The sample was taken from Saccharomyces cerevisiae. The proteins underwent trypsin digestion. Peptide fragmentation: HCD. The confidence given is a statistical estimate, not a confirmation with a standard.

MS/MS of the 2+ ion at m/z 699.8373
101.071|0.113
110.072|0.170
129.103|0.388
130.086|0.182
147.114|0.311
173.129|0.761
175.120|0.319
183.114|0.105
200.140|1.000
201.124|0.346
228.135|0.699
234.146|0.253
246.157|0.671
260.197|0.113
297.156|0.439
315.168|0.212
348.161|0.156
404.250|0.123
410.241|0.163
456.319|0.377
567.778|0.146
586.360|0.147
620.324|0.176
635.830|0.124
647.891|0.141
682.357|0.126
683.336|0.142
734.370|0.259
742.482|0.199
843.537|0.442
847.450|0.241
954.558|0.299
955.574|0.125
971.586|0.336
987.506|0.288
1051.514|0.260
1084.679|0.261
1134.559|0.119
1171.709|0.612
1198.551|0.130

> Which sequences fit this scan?
SIM[Oxidation]GM[Oxidation]LNSEGLSK (secure)

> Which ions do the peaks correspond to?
[(129.103, "y1-18"), (130.086, "y1-17"), (147.114, "y1"), (173.129, "a2"), (183.114, "b2-18"), (201.124, "b2"), (234.146, "y2"), (297.156, "int. LNS-18"), (315.168, "int. LNS"), (348.161, "b3"), (404.250, "y4"), (620.324, "y6"), (734.370, "y7"), (847.450, "y8"), (1051.514, "y10"), (1198.551, "y11")]